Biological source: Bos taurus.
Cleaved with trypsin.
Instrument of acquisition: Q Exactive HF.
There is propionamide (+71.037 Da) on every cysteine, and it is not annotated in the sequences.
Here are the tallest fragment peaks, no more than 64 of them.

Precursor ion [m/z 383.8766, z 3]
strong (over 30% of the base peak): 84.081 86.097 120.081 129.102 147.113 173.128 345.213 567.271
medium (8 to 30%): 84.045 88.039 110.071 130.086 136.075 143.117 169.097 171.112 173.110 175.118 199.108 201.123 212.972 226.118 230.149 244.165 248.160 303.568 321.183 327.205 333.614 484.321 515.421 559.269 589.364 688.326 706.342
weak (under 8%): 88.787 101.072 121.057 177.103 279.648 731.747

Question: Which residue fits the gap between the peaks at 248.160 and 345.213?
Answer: Subtraction gives 97.053, which matches the residue mass of proline (P) (97.053).

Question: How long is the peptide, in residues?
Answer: Residue count: 10.

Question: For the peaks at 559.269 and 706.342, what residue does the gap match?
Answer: Here the gap is 147.073, a match for phenylalanine (F) with its residue mass of 147.068.

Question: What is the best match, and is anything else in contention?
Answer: KDIDSFVPTK [firm]

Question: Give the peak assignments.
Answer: 84.081 -> imm. K-NH3 | 86.097 -> imm. L/I | 88.039 -> imm. D | 120.081 -> imm. F | 129.102 -> y1-H2O | 130.086 -> y1-NH3 | 147.113 -> y1 | 171.112 -> int. PT-CO | 173.110 -> y3++ | 199.108 -> int. PT | 226.118 -> b2-H2O | 230.149 -> y2-H2O | 248.160 -> y2 | 327.205 -> y3-H2O | 345.213 -> y3 | 559.269 -> b5 | 688.326 -> b6-H2O | 706.342 -> b6